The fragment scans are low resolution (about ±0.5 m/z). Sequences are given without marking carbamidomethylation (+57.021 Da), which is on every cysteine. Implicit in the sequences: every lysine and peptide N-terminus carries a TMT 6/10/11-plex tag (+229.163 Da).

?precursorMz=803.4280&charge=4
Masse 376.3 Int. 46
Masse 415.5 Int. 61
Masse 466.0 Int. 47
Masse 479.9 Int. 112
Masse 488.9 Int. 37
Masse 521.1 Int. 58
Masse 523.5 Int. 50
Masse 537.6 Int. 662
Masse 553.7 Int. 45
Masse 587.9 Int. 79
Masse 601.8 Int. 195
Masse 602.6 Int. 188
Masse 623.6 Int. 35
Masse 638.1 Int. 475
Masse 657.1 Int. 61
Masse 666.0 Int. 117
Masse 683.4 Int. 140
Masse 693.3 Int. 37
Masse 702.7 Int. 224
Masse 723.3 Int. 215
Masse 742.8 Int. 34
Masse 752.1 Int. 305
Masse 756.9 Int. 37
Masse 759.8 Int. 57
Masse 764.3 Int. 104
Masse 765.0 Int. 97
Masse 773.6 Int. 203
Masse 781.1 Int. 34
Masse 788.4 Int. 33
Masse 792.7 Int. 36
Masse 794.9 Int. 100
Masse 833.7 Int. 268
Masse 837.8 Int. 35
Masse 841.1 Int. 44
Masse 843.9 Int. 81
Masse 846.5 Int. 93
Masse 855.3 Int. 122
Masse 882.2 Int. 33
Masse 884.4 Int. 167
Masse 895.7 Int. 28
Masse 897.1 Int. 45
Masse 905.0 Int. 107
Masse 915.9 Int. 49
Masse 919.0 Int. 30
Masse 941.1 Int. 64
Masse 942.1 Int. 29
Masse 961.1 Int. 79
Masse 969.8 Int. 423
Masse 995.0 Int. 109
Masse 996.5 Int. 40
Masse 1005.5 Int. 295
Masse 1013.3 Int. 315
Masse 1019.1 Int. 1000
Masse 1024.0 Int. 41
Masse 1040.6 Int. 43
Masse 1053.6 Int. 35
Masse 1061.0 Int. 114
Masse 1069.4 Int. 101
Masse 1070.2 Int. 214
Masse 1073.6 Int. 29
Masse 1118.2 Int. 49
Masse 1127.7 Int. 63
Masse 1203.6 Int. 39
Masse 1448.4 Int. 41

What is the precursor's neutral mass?
With 1.00728 as the proton mass, (m/z − 1.00728) × 4 = 3209.683 Da.

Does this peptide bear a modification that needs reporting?
Negative.

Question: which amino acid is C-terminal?
That is lysine (K).

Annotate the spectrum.
y1 +K 376.3, y2 +F 523.5, y3 +C 683.4, y4 +K 1040.6, y5 +Y 1203.6, y7^2+ +EA 702.7, y9^2+ +YV 833.7, y10^2+ +T 884.4, y11^2+ +N 941.1, y12^2+ +G 969.8, y13^2+ +A 1005.5, y14^2+ +E 1069.4, y16^3+ +ED 794.9, b5^2+ 479.9, b6 +D 1073.6, b6^2+ 537.6, b7^2+ +E 601.8, b9^2+ +AG 666.0, b10^2+ +N 723.3, b11^2+ +T 773.6, b12^2+ +Y 855.3, b17^3+ 843.9, b11-H2O^2+ 764.3, y15^3+ or y8^2+ 752.1, y14-NH3^2+ or y14-H2O^2+ 1061.0

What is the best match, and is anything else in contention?
1. KAGNEDEAGNTYVEAYKCFK (confidence 99%)

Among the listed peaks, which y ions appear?
y1, y2, y3, y4, y5, y7, y9, y10, y11, y12, y13, y14 and y16.

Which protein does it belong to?
Alpha-soluble NSF attachment protein (SEC17, P32602), residues 69 to 88.

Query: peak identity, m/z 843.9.
The identity of the m/z 843.9 peak is b17^3+: the first 17 residues (KAGNEDEAGNTYVEAYK), charge 3+.

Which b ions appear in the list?
b5, b6, b7, b9, b10, b11, b12 and b17.